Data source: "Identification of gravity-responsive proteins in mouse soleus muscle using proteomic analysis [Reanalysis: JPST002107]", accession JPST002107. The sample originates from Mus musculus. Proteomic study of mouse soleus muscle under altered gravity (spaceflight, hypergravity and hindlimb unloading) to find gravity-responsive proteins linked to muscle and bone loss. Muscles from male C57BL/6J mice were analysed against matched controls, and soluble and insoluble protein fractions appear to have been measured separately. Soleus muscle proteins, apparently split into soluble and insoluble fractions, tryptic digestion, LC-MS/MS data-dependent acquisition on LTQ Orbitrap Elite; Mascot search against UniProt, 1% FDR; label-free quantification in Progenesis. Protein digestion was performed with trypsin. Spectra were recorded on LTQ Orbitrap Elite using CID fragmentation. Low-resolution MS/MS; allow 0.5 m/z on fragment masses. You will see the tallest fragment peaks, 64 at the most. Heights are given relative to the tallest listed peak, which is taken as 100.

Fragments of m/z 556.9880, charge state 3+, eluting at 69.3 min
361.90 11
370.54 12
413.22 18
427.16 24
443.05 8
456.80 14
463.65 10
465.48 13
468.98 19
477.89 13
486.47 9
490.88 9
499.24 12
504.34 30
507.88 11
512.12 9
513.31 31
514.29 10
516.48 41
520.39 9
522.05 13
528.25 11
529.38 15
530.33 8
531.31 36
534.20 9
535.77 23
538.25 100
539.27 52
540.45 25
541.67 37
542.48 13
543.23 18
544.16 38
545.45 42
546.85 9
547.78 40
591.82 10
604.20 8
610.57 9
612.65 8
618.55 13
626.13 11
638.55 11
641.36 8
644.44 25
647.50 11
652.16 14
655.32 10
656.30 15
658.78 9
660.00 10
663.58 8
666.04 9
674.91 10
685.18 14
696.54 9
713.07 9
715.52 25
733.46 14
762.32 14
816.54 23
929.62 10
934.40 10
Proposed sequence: KH(cam)GC(cam)TVLTALGTILK
Conf.: outside chance
Could also be: K(cam)HGC(cam)TVLTALGTILK (outside chance); (cam)-KHGC(cam)TVLTALGTILK (outside chance)
The doubt is over which residue is modified.
Observed mass: 1667.942 Da
Interpreted peaks, taking the likeliest candidate: 531.31 [y5], 644.44 [y6], 715.52 [y7], 816.54 [y8], 929.62 [y9], 465.48 [y9²⁺], 641.36 [b5], 477.89 [b8²⁺], 513.31 [b9²⁺], 504.34 [b9-H2O²⁺]